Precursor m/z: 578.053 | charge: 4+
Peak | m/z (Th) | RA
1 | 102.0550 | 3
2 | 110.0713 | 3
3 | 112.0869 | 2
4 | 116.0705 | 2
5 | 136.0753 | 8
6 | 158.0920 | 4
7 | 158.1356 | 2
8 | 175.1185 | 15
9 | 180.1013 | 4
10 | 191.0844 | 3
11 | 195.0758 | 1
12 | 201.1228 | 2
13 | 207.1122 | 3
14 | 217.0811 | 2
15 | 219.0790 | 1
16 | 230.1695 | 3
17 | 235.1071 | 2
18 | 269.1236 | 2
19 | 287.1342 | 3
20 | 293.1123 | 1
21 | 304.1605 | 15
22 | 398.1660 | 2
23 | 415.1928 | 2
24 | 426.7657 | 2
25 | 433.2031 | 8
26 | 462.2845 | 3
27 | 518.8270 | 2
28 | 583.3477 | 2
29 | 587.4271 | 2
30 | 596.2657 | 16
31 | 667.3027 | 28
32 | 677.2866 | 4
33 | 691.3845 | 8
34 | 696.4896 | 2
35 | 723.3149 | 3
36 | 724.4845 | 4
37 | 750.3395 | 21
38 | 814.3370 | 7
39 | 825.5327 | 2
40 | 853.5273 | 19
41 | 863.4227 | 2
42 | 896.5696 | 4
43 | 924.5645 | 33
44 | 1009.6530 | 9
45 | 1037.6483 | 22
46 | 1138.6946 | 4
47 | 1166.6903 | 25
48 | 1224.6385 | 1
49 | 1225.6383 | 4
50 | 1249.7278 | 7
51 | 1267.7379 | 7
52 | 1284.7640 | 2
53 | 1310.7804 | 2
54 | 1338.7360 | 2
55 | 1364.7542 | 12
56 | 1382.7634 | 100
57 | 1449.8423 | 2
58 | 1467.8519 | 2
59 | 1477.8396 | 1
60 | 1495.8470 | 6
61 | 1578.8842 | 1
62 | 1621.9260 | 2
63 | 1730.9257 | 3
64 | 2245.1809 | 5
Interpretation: [+229.1629]-K[+229.1629]HEAIETDIM[+15.9949]AYEER, probability 99%
Modified residues: a TMT 6/10/11-plex tag on the N-terminus, a TMT 6/10/11-plex tag on K1 and oxidation on M10
Calculated monoisotopic mass: 2308.1775 Da
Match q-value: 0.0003
Protein: Spectrin beta chain (NEMVEDRAFT_v1g165235, A7S1C0)
What each peak is:
- 1382.7634: b8
- 924.5645: b4
- 667.3027: y5
- 1166.6903: b6
- 1037.6483: b5
- 750.3395: y6-64
- 853.5273: b3
- 596.2657: y4
- 304.1605: y2
- 175.1185: y1
- 1364.7542: b8-18
- 1009.6530: a5
- 136.0753: immonium Y
- 433.2031: y3
- 814.3370: y6
- 1249.7278: b7-18
- 1267.7379: b7
- 1495.8470: b9
- 724.4845: b2
- 896.5696: a4
- 1138.6946: a6
- 158.0920: y1-17
- 102.0550: immonium E
- 230.1695: cleaved tag
- 110.0713: immonium H
- 207.1122: AY-28 internal
- 191.0844: M[+15.9949]A-28 internal
- 287.1342: y2-17
- 825.5327: a3
- 587.4271: b1
- 235.1071: AY internal
- 696.4896: a2
- 415.1928: y3-18
- 863.4227: y7-64
- 1467.8519: a9
- 217.0811: TD internal
- 112.0869: immonium R-17
- 219.0790: M[+15.9949]A internal
- 293.1123: YE internal
- 1578.8842: b10-64
- 1477.8396: b9-18

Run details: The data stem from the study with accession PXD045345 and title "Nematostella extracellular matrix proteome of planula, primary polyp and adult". The sample was prepared from Nematostella vectensis. Sample conditions: material: decellularized mesoglea (extracellular matrix). Digest: trypsin. Acquired on Q Exactive.